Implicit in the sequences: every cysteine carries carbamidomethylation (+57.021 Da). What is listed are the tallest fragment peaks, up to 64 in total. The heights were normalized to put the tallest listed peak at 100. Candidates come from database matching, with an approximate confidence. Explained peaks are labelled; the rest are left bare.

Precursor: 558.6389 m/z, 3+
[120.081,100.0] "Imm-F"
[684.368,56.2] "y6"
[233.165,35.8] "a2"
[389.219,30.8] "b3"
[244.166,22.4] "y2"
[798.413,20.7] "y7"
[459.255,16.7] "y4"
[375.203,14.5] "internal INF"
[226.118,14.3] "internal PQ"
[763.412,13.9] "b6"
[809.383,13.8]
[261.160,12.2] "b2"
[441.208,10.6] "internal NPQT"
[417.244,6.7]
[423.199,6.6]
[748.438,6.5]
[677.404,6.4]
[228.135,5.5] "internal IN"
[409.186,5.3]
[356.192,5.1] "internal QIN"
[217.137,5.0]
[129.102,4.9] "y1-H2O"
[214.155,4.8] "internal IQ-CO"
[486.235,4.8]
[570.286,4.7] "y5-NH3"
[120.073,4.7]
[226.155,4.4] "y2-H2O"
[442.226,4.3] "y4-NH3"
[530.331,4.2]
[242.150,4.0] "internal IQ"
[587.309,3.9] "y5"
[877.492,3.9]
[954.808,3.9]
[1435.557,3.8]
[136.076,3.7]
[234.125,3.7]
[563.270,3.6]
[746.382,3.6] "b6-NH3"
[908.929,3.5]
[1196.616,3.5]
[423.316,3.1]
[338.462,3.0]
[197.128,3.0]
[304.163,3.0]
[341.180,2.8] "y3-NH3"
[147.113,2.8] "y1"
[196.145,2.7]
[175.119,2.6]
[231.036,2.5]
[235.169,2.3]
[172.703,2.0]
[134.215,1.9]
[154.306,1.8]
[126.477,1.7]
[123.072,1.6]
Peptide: FIQINFINPQTNPK
Posterior probability: 99%
Other contenders: none in contention
Backbone bonds with an ion: 9 of 13 | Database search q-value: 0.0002 | Neutral mass: 1672.895 Da | Order not fixed by the main ion series: F1-I2, I4-F6, T11-N12

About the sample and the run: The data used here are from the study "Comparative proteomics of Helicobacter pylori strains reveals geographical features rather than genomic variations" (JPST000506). Conditions of this sample: organism: Helicobacter pylori. Peptides were generated by digestion with trypsin.